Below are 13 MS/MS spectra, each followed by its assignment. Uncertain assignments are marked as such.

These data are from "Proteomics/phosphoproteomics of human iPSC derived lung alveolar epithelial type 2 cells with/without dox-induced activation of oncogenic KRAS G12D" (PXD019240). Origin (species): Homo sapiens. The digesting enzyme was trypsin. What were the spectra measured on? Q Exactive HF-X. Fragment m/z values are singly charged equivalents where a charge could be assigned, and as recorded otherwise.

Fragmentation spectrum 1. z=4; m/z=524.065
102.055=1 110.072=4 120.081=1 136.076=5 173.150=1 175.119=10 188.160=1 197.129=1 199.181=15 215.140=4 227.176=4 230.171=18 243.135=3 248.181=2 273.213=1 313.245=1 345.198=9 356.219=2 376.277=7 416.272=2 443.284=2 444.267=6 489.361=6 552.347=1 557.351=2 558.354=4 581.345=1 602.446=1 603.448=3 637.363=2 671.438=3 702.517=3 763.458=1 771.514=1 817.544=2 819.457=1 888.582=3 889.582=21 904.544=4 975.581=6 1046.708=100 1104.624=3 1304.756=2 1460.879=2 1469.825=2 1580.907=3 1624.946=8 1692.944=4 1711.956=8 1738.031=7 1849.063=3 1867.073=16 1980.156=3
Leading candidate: LIELYK[TMT6plex]EAGISK[TMT6plex]DR
Est. probability: 99%
PTMs: a TMT 6/10/11-plex tag on K6 and a TMT 6/10/11-plex tag on K12
Calculated monoisotopic mass: 2092.2298 Da
Bond coverage: 8 of 13
Species: Homo sapiens
Order not fixed by the main ion series: Y5-K6, G9-D13
Ion assignments: whole tag at 230.171 | y12 at 1867.073 | a2 at 199.181 | y1 at 175.119 | y10 at 1624.946 | y11 at 1738.031 | y7 at 975.581 | y6-NH3^2+ at 444.267 | Imm-Y at 136.076 | b2 at 227.176 | y6 at 904.544 | y8 at 1104.624 | y12-H2O at 1849.063 | y13 at 1980.156 | b3 at 356.219 | Imm-E at 102.055 | internal-ELYK[TMT6plex] at 763.458

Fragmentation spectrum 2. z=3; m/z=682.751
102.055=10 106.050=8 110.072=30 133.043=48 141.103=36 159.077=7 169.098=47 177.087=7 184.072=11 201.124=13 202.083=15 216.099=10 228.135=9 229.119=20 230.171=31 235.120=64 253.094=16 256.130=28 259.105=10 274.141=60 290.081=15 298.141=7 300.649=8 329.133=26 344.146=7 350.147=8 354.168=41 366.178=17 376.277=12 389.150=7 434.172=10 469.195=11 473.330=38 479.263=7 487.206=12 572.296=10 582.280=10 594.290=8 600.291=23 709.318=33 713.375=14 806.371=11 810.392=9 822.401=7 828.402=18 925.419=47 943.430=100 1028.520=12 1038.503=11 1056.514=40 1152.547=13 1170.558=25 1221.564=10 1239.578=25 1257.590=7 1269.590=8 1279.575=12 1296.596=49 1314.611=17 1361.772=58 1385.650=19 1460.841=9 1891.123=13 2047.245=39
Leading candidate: [TMT6plex]-GK[TMT6plex]LVSESSDVLPK[TMT6plex]
Est. probability: 35%
Ion assignments: b9 at 1361.772 | y2 at 473.330 | whole tag at 230.171 | y1 at 376.277 | Imm-E at 102.055 | b10 at 1460.841

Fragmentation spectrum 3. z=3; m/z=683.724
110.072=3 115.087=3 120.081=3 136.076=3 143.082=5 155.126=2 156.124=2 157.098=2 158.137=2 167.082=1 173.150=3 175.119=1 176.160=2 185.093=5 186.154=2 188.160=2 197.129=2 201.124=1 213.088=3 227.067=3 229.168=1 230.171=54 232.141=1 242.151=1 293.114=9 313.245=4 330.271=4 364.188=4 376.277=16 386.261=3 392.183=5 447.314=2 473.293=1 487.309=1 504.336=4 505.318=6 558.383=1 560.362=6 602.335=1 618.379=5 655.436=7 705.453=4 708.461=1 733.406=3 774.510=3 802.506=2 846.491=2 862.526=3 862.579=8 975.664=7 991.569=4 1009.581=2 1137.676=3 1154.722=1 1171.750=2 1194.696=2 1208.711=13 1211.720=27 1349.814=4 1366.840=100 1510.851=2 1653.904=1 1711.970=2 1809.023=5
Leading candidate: AAVPSIK[TMT6plex]FC[Carbamidomethyl]LDNGAK[TMT6plex]
Est. probability: 90%
PTMs: a TMT 6/10/11-plex tag on K7, carbamidomethylation on C9 and a TMT 6/10/11-plex tag on K15
Calculated monoisotopic mass: 2048.1494 Da
Bond coverage: 9 of 14
Species: Homo sapiens
Order not fixed by the main ion series: P4-I6, K7-C9
Ion assignments: whole tag at 230.171 | y1 at 376.277 | y4 at 618.379 | b2 at 143.082 | y3 at 504.336 | y5 at 733.406 | Imm-F at 120.081 | a2 at 115.087 | y9 at 1510.851 | y2 at 447.314 | y6 at 846.491 | y3-NH3 at 487.309 | b3 at 242.151

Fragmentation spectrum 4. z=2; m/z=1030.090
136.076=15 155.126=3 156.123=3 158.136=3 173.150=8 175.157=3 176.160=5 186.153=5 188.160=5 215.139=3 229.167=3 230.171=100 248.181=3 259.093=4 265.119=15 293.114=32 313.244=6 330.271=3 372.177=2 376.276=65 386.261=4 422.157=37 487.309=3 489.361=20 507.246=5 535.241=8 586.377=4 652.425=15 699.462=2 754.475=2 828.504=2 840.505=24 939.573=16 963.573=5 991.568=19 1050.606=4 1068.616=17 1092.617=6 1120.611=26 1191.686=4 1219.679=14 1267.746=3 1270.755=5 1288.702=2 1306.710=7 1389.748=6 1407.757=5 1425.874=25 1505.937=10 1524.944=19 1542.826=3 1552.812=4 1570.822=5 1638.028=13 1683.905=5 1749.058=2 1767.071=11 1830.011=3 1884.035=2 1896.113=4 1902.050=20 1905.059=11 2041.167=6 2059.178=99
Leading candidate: YEEIVK[TMT6plex]EVSTYIK[TMT6plex]
Est. probability: 99%
PTMs: a TMT 6/10/11-plex tag on K6 and a TMT 6/10/11-plex tag on K13
Calculated monoisotopic mass: 2058.1655 Da
Bond coverage: 12 of 12
Order not fixed by the main ion series: none
Ion assignments: whole tag at 230.171 | parent at 2059.178 | y1 at 376.276 | b3 at 422.157 | b2 at 293.114 | b7 at 1120.611 | y8 at 1425.874 | y5 at 840.505 | y2 at 489.361 | b6 at 991.568 | y9 at 1524.944 | y7 at 1068.616 | y6 at 939.573 | y3 at 652.425 | Imm-Y at 136.076 | a2 at 265.119 | b8 at 1219.679 | y10 at 1638.028 | y11 at 1767.071 | b4 at 535.241 | b9 at 1306.710 | b10-H2O at 1389.748 | a7 at 1092.617 | b11 at 1570.822 | a6 at 963.573 | b12 at 1683.905 | a4 at 507.246 | b10 at 1407.757 | internal-VK[TMT6plex]E at 586.377 | y12 at 1896.113 | internal-EE at 259.093 | a8 at 1191.686 | y7-H2O at 1050.606 | b11-H2O at 1552.812 | internal-K[TMT6plex]E at 487.309 | a11 at 1542.826 | b9-H2O at 1288.702 | internal-EEI at 372.177 | internal-EIVK[TMT6plex] at 699.462 | y11-H2O at 1749.058

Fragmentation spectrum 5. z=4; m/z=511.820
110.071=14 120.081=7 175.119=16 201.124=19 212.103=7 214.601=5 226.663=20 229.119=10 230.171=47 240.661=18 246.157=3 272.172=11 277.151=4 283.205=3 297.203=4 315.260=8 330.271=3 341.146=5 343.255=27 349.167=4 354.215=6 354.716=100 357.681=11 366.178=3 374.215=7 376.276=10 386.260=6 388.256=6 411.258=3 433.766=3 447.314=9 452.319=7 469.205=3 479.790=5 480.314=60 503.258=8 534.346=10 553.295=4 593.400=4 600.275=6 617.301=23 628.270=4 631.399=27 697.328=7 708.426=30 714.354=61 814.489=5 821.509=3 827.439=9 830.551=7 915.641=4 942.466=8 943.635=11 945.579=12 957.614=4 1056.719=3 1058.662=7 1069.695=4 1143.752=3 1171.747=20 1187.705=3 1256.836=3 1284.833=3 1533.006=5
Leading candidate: DLIK[TMT6plex]DK[TMT6plex]IEPSAK[TMT6plex]
Est. probability: 90%
PTMs: a TMT 6/10/11-plex tag on K4, a TMT 6/10/11-plex tag on K6 and a TMT 6/10/11-plex tag on K12
Calculated monoisotopic mass: 2043.2548 Da
Bond coverage: 8 of 11
Species: Homo sapiens
Order not fixed by the main ion series: D1-L2, I3-D5
Ion assignments: whole tag at 230.171 | y4 at 631.399 | b6 at 1171.747 | a2 at 201.124 | y1 at 376.276 | b2 at 229.119 | y3 at 534.346 | y2 at 447.314 | b5 at 814.489 | a7 at 1256.836 | b7 at 1284.833 | a6 at 1143.752

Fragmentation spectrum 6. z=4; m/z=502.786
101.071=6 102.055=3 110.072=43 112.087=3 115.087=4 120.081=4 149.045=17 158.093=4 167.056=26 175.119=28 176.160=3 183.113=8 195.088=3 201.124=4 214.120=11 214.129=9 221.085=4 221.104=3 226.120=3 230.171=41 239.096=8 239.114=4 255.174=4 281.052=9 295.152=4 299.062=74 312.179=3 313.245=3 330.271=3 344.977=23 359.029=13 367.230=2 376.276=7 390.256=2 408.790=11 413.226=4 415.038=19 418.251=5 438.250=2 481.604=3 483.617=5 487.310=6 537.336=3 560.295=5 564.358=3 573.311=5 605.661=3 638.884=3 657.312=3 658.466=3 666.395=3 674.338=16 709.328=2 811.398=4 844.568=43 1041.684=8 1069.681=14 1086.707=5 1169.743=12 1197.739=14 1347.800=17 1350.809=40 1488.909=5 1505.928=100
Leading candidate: K[TMT6plex]EK[TMT6plex]PQQHNFTHR
Est. probability: 85%
Also possible: [TMT6plex]-KEK[TMT6plex]PQQHNFTHR 15%
Too few site-determining ions to place the modification firmly.
PTMs: a TMT 6/10/11-plex tag on K1 and a TMT 6/10/11-plex tag on K3
Calculated monoisotopic mass: 2007.1168 Da
Bond coverage: 9 of 11
Species: Homo sapiens
Order not fixed by the main ion series: K1-E2, P4-Q5
Ion assignments, assuming the first: b3 at 844.568 | Imm-H at 110.072 | whole tag at 230.171 | y1 at 175.119 | y5 at 674.338 | b6 at 1197.739 | b5 at 1069.681 | a6 at 1169.743 | a5 at 1041.684 | b2 at 487.310 | Imm-Q at 101.071 | b8^3+ at 483.617 | y4 at 560.295 | y1-NH3 at 158.093 | y2-NH3 at 295.152 | Imm-F at 120.081 | y6 at 811.398 | y3 at 413.226 | Imm-E at 102.055 | a1 at 330.271 | y5-NH3 at 657.312 | Imm-R-NH3 at 112.087 | y2 at 312.179

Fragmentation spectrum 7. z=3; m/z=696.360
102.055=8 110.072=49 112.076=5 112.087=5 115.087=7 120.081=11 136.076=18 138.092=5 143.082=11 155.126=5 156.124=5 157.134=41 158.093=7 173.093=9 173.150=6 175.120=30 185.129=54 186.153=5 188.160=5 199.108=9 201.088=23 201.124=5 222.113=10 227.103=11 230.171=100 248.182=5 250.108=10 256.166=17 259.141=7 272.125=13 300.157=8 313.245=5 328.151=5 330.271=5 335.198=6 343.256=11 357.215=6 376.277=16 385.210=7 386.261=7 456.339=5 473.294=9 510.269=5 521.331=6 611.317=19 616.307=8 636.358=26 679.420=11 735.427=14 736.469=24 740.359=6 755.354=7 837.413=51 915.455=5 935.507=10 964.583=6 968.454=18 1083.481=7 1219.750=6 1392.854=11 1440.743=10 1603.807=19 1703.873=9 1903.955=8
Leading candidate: LAAEVYK[TMT6plex]DMPETSFTR
Est. probability: 99%
PTMs: a TMT 6/10/11-plex tag on K7
Calculated monoisotopic mass: 2086.0608 Da
Bond coverage: 12 of 15
Species: Homo sapiens
Order not fixed by the main ion series: L1-A2, S13-T15
Ion assignments: whole tag at 230.171 | b2 at 185.129 | y7 at 837.413 | a2 at 157.134 | y1 at 175.120 | internal-YK[TMT6plex]D at 636.358 | y5 at 611.317 | y11 at 1603.807 | Imm-Y at 136.076 | y8 at 968.454 | b3 at 256.166 | internal-VYK[TMT6plex]D at 735.427 | internal-AAE at 272.125 | Imm-F at 120.081 | y10 at 1440.743 | Imm-E at 102.055 | internal-AEV at 300.157 | b4 at 385.210 | y1-NH3 at 158.093 | y2-NH3 at 259.141 | y9 at 1083.481 | a4 at 357.215 | y6 at 740.359 | internal-PET at 328.151 | y4 at 510.269 | Imm-R-NH3 at 112.087

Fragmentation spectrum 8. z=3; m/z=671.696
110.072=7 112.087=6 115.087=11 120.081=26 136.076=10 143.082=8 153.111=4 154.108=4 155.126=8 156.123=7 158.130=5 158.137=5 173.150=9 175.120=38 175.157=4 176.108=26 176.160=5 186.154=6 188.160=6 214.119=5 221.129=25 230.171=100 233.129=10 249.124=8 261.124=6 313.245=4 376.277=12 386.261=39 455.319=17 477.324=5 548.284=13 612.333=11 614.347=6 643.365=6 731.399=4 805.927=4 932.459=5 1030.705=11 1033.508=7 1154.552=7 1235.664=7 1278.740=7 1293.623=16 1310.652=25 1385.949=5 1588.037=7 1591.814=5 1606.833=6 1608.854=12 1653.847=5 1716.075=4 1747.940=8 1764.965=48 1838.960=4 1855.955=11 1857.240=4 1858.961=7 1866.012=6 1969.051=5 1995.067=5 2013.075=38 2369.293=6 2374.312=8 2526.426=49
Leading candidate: FTPK[TMT6plex]PYTSSARPFER
Est. probability: 80%
Ion assignments: whole tag at 230.171 | y13 at 1764.965 | parent at 2013.075 | y1 at 175.120 | Imm-F at 120.081 | a2 at 221.129 | y11 at 1310.652 | y11-NH3 at 1293.623 | y4 at 548.284 | Imm-Y at 136.076 | b2 at 249.124 | y13-NH3 at 1747.940 | y9-NH3 at 1033.508 | y14 at 1866.012 | Imm-R-NH3 at 112.087 | y8-NH3 at 932.459 | b14 at 1838.960

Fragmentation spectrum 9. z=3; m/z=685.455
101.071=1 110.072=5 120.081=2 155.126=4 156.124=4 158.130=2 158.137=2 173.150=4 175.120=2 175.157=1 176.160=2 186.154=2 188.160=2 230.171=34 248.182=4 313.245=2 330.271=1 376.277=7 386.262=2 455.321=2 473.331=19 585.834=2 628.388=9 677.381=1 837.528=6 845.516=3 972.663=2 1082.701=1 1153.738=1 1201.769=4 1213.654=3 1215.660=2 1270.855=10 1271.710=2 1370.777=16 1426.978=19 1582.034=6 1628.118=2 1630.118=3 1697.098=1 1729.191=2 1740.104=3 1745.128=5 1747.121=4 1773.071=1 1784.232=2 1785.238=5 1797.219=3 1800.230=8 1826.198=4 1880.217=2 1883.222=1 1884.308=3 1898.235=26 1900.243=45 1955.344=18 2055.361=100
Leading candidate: [TMT6plex]-AVK[Succinyl]PK[TMT6plex]AAK[TMT6plex]PK[TMT6plex]
Est. probability: 40%
Ion assignments: whole tag at 230.171 | y2 at 473.331 | y7 at 1426.978 | b3 at 628.388 | y1 at 376.277 | b8 at 1582.034 | y2-H2O at 455.321 | y5 at 972.663 | b5 at 1082.701 | b6 at 1153.738

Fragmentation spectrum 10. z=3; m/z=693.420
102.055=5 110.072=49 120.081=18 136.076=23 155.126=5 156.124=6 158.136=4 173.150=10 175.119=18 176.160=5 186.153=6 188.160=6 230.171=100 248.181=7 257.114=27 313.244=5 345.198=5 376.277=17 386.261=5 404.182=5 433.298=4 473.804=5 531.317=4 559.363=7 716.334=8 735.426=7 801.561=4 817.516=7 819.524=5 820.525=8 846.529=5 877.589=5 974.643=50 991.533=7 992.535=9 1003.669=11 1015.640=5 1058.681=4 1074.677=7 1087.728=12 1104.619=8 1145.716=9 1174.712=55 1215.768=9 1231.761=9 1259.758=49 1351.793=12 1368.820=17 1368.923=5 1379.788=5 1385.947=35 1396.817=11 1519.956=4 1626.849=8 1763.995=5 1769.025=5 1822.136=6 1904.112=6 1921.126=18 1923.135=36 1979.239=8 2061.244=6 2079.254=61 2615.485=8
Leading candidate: [TMT6plex]-GVFTK[Succinyl]ELPSGK[TMT6plex]K[TMT6plex]
Est. probability: 40%
Ion assignments: whole tag at 230.171 | y5 at 974.643 | Imm-F at 120.081 | y1 at 376.277 | y6 at 1087.728 | b7 at 1104.619 | b6 at 991.533 | b2 at 386.261 | Imm-E at 102.055 | y4 at 877.589

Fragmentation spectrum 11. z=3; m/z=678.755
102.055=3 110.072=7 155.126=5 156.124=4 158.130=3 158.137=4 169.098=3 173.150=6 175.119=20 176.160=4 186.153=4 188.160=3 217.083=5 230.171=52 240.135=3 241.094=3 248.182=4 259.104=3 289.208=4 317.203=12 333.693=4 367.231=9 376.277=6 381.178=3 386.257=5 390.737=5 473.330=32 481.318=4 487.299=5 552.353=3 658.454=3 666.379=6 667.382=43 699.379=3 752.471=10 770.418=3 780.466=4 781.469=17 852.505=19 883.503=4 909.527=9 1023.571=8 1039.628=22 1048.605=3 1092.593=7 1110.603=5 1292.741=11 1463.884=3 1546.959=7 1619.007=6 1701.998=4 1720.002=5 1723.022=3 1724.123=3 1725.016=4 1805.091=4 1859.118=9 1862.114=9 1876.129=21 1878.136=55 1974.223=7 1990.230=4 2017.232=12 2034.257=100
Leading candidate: no reliable match

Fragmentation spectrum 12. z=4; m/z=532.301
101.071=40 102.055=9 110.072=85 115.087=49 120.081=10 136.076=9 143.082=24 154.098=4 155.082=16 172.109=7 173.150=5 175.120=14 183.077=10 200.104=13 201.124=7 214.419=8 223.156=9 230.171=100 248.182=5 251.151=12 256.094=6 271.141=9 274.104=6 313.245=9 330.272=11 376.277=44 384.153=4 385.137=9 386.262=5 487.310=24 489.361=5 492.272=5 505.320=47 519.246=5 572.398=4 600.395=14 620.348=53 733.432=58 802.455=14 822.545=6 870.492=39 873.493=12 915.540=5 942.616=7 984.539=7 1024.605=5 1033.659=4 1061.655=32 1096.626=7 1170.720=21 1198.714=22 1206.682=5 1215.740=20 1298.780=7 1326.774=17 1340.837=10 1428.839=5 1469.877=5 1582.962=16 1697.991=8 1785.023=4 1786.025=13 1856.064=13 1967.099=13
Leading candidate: AAQASDLEK[TMT6plex]IHLDEK[TMT6plex]
Est. probability: 99%
PTMs: a TMT 6/10/11-plex tag on K9 and a TMT 6/10/11-plex tag on K15
Calculated monoisotopic mass: 2125.1785 Da
Bond coverage: 12 of 14
Species: Homo sapiens
Order not fixed by the main ion series: K9-I10
Ion assignments: whole tag at 230.171 | Imm-H at 110.072 | y4 at 733.432 | y3 at 620.348 | a2 at 115.087 | y2 at 505.320 | y1 at 376.277 | Imm-Q at 101.071 | y5 at 870.492 | b2 at 143.082 | y2-H2O at 487.310 | y9 at 1582.962 | internal-LEK[TMT6plex] at 600.395 | y13-NH3 at 1967.099 | internal-AQ at 200.104 | y12 at 1856.064 | internal-IH at 251.151 | y7 at 1340.837 | internal-IH-CO at 223.156 | b3 at 271.141 | Imm-E at 102.055 | y10 at 1697.991 | internal-AQ-CO at 172.109 | internal-ASD at 274.104 | internal-ASD-H2O at 256.094 | y8 at 1469.877 | y11 at 1785.023

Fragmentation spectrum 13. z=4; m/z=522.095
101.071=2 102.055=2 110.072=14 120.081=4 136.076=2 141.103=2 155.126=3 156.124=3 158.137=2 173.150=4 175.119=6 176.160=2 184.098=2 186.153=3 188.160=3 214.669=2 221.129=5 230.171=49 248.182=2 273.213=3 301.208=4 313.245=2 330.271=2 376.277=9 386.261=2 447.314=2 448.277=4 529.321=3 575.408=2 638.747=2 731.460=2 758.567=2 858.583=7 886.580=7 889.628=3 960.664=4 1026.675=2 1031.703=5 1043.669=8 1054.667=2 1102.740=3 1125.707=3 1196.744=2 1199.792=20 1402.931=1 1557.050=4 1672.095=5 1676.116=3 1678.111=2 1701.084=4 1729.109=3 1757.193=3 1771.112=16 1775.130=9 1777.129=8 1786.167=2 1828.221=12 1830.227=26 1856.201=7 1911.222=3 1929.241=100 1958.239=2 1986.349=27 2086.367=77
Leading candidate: [TMT6plex]-AK[Succinyl]K[TMT6plex]PAAAGVK[TMT6plex]K[TMT6plex]
Est. probability: 40%
Ion assignments: whole tag at 230.171 | y8 at 1199.792 | y1 at 376.277 | b3 at 886.580 | a3 at 858.583 | y6 at 1031.703 | y5 at 960.664 | y9 at 1557.050 | b1 at 301.208 | b2 at 529.321 | b6 at 1125.707 | a1 at 273.213 | y4 at 889.628 | y7 at 1102.740 | a5 at 1026.675 | b5 at 1054.667 | b7 at 1196.744